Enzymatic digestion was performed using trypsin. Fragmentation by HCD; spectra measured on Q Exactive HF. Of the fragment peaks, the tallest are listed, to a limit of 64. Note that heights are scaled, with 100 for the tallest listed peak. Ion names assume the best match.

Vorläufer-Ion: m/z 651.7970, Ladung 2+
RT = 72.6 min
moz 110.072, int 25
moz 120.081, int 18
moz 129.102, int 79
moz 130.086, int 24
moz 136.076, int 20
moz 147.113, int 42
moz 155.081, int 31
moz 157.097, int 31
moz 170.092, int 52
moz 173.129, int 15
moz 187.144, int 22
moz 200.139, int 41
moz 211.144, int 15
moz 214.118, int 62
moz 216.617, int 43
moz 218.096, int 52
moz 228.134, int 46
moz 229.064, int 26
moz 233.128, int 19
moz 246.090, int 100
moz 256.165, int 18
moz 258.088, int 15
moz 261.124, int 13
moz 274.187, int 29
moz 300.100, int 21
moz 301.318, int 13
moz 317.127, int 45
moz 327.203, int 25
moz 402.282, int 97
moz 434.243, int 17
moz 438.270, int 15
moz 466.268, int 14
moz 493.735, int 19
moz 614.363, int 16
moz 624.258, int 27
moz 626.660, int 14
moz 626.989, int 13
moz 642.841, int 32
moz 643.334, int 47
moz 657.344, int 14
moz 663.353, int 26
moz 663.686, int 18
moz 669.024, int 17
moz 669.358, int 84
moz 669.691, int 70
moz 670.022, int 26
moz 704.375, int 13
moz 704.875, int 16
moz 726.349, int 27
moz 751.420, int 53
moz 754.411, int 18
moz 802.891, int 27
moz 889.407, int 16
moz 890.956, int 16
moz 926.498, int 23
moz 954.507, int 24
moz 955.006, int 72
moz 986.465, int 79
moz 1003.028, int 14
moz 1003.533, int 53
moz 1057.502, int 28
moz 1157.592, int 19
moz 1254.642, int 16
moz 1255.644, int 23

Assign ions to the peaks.
- 147.11: y(1) +K
- 434.24: y(4) +ALC
- 726.35: y(6) +YE
- 889.41: y(7) +Y
- 986.47: y(8) +P
- 493.74: y(8)++
- 1057.50: y(9) +A
- 246.09: b(2) +NM
- 317.13: b(3) +A
- 129.10: y(1)-H2O
- 130.09: y(1)-NH3
- 229.06: b(2)-NH3
- 300.10: b(3)-NH3
- 218.10: a(2)
- 136.08: imm. Y

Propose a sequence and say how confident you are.
NMAPYYEALCK, confident, 99%

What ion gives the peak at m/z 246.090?
The peak at m/z 246.090 is assigned to b(2), which represents the first 2 residues (NM), charge 1+.

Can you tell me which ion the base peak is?
The ion observed at m/z 246.090 is b(2). It represents the first 2 residues (NM), charge 1+.

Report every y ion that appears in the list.
y1, y4, y6, y7, y8 and y9.

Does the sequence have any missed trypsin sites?
Missed sites: 0.